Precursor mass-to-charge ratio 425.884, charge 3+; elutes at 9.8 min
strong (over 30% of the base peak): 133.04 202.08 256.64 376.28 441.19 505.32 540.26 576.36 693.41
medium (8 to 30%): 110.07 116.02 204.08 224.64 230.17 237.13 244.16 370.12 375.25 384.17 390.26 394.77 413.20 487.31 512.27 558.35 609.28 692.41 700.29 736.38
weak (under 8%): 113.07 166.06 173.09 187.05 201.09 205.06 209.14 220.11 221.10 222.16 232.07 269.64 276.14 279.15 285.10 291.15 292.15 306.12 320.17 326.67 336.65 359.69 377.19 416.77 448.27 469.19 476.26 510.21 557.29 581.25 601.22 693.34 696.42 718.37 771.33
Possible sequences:
1. VHM(+15.99)GVC(+57.02)AEK(+229.16) (0.99)
Mods: oxidation on M3, carbamidomethylation on C6 and a TMT 6/10/11-plex tag on K9
Matched intensity: 65%
Precursor neutral mass: 1274.630 Da
Residues the ladder does not order: V1-H2
Fragment ions: 110.07 imm. H, 133.04 imm. C(cam), 173.09 int(AE-CO), 201.09 int(AE), 204.08 int(C(+57.02)A-CO), 205.06 int(M(+15.99)G), 209.14 a2, 221.10 b4^2+, 230.17 cleaved tag, 232.07 int(C(+57.02)A), 237.13 b2, 244.16 y2-H2O^2+, 285.10 int(HM(+15.99)), 320.17 b3-CH4SO, 359.69 y4-H2O^2+, 376.28 y1, 377.19 b4-CH4SO, 384.17 b3, 413.20 a4, 441.19 b4, 476.26 b5-CH4SO, 487.31 y2-H2O, 505.32 y2, 512.27 a5, 540.26 b5, 558.35 y3-H2O, 576.36 y3, 700.29 b6, 718.37 y4-H2O, 736.38 y4, 771.33 b7

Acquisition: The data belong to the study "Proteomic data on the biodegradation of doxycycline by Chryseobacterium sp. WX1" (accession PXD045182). Species: Chryseobacterium sp. P567. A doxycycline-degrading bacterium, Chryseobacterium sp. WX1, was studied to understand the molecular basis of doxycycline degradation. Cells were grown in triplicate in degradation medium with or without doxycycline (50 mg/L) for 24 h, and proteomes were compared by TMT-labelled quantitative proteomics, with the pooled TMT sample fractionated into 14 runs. The sample: strain: WX1; material: cells; time: 24 h; medium: doxycycline degradation medium. The digestion used trypsin. The instrument was Orbitrap Exploris 480, and the fragmentation method was HCD.